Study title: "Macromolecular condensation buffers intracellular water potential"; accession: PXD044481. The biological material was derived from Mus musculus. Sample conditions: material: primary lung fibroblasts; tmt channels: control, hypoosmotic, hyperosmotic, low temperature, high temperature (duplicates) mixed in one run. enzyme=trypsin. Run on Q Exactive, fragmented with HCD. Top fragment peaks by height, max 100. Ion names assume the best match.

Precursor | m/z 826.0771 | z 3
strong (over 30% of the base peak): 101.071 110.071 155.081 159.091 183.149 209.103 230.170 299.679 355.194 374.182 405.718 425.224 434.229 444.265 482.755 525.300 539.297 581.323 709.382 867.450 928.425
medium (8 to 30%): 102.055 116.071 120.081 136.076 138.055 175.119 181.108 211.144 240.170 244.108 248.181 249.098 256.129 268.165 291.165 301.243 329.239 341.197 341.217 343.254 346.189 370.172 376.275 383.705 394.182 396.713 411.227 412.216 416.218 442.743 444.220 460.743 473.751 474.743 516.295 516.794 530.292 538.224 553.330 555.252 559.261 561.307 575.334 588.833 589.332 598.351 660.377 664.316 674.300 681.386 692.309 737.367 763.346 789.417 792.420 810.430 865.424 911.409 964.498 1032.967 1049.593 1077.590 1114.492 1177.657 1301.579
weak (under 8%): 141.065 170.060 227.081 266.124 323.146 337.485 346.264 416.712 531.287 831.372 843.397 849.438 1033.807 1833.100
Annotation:
| m/z | ion |
|---|---|
| 374.182 | y3 |
| 559.261 | y5 |
| 831.372 | y8 |
| 928.425 | y9 |
| 1114.492 | y11 |
| 329.239 | b1 |
| 444.265 | b2 |
| 581.323 | b3 |
| 291.165 | b3++ |
| 709.382 | b4 |
| 355.194 | b4++ |
| 810.430 | b5 |
| 405.718 | b5++ |
| 867.450 | b6 |
| 434.229 | b6++ |
| 964.498 | b7 |
| 482.755 | b7++ |
| 1077.590 | b8 |
| 539.297 | b8++ |
| 588.833 | b9++ |
| 346.189 | b4-H2O++ |
| 792.420 | b5-H2O |
| 396.713 | b5-H2O++ |
| 849.438 | b6-H2O |
| 425.224 | b6-H2O++ |
| 473.751 | b7-H2O++ |
| 530.292 | b8-H2O++ |
| 301.243 | a1 |
| 553.330 | a3 |
| 681.386 | a4 |
| 1049.593 | a8 |
| 155.081 | internal-GP |
| 181.108 | internal-HA-CO |
| 183.149 | internal-PI-CO |
| 209.103 | internal-HA |
| 211.144 | internal-PI |
| 244.108 | internal-WG |
| 256.129 | internal-TGP |
| 266.124 | internal-HQ |
| 268.165 | internal-GPI |
| 323.146 | internal-GQH |
| 370.172 | internal-PGTN |
| 394.182 | internal-GQHA |
| 555.252 | internal-PGTNGQ |
| 101.071 | imm(Q) |
| 102.055 | imm(E) |
| 110.071 | imm(H) |
| 120.081 | imm(F) |
| 159.091 | imm(W) |
| 230.170 | whole tag |
| 589.332 | b9++ iso1 |
Possible peptides:
#1 [TMT6plex]-VDHQTGPIVWGEPGTNGQHAF - very strong, 99%
Modifications: a TMT 6/10/11-plex tag on the N-terminus | Elemental formula: C108[13C]4H163N30[15N]O33 | Theoretical neutral mass: 2475.2134 Da | Error: -1.6 ppm | Share of listed intensity explained: 69% | Cleavages seen: 14 of 20 | Species: Mus musculus | Peptide ends: one end was not made by the enzyme